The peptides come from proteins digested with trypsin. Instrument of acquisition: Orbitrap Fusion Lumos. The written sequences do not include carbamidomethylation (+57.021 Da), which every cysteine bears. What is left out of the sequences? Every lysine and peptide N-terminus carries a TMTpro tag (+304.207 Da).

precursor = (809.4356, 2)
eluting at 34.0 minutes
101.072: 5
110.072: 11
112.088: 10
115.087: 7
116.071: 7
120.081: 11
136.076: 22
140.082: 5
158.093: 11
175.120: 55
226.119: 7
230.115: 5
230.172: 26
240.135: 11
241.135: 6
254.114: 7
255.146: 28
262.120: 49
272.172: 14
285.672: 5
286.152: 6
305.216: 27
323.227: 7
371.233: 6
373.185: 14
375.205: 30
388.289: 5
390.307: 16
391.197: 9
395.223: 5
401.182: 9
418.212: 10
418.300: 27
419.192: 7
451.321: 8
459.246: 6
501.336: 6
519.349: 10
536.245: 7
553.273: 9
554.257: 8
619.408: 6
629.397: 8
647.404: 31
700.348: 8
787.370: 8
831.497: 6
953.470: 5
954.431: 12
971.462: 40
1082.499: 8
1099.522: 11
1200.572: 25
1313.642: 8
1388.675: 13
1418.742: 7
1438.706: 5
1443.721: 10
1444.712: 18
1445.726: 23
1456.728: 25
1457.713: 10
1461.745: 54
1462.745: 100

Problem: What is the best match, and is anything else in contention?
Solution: LTQPSSFYSQR (prob. 99%)

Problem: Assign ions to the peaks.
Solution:
175.120  y1
553.273  y4
700.348  y5
787.370  y6
971.462  y8
1099.522  y9
1200.572  y10
418.300  b1
519.349  b2
647.404  b3
831.497  b5
1443.721  b10
158.093  y1-NH3
286.152  y2-NH3
373.185  y3-NH3
536.245  y4-NH3
954.431  y8-NH3
1082.499  y9-NH3
501.336  b2-H2O
629.397  b3-H2O
390.307  a1
619.408  a3
419.192  internal PSSF
101.072  Q immonium
112.088  R-NH3 immonium
120.081  F immonium
136.076  Y immonium
305.216  intact tag

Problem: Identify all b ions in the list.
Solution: b1, b2, b3, b5 and b10.

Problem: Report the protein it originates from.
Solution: Mitochondrial inner membrane m-AAA protease component paraplegin (Spg7, Q3ULF4), residues 498 to 508.